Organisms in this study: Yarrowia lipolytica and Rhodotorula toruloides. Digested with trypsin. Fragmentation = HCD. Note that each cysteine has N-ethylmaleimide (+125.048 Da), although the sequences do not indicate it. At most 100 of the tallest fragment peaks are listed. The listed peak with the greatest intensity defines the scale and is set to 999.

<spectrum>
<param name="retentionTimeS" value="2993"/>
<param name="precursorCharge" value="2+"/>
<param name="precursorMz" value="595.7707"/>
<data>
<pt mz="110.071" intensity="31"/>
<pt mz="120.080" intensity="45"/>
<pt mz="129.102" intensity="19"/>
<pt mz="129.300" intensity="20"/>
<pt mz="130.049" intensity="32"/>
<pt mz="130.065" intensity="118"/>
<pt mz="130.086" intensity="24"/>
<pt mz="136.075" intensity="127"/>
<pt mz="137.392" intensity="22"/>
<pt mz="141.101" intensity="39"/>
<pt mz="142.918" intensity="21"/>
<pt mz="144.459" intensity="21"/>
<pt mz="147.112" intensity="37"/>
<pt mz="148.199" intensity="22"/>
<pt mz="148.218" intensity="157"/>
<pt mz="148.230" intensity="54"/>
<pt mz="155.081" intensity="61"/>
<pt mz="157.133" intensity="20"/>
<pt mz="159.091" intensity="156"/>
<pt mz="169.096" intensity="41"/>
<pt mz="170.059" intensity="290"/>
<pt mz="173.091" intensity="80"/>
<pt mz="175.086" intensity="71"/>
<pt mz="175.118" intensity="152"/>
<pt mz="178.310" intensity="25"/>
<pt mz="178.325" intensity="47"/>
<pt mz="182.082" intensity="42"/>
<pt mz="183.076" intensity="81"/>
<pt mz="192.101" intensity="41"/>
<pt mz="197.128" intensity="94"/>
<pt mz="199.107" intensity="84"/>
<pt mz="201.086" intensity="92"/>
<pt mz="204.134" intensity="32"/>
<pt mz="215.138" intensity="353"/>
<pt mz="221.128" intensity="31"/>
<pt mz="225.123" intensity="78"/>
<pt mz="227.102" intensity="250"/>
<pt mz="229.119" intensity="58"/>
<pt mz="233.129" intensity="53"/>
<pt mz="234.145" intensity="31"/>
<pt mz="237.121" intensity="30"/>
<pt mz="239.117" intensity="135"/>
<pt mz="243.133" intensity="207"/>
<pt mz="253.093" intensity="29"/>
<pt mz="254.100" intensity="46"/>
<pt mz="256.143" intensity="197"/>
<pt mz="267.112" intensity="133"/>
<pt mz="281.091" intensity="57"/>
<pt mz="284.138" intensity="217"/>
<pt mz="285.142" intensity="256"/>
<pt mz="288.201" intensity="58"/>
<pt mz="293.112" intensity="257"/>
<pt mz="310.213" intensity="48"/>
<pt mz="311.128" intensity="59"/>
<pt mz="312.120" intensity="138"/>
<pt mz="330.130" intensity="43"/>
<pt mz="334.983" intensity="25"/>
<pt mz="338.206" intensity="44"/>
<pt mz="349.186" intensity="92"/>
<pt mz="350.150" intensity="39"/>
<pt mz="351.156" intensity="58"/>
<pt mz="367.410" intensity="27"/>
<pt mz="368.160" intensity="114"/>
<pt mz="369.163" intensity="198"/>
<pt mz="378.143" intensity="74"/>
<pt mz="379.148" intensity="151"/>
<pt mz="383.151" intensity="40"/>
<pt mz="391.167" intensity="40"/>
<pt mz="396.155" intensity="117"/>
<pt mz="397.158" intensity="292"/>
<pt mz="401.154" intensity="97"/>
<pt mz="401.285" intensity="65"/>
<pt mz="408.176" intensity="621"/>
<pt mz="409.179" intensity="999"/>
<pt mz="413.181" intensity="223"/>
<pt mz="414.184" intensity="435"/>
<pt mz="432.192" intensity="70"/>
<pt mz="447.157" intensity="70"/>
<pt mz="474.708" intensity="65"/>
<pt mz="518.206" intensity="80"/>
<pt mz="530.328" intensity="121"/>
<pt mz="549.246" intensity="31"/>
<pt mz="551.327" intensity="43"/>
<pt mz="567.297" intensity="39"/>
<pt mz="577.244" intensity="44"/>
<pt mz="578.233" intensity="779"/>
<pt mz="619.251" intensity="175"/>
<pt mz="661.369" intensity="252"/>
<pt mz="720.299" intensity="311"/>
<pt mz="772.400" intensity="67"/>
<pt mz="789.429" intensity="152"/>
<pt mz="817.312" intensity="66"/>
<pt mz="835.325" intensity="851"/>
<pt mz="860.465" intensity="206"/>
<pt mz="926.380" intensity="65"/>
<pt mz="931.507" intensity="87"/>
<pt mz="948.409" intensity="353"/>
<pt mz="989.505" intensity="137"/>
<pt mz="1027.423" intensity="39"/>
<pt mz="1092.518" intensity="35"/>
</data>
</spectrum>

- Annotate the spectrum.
  y1 175.118
y3 518.206
y4 619.251
y5 720.299
y6 835.325
y7 948.409
y7++ 474.708
b2 243.133
y6-H2O 817.312
b2-H2O 225.123
b3-H2O 338.206
a2 215.138

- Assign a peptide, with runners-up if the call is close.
  ELIDTTCDR [very high]

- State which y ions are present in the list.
  y1, y3, y4, y5, y6 and y7.

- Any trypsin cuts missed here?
  No site was missed.

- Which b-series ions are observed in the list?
  b2.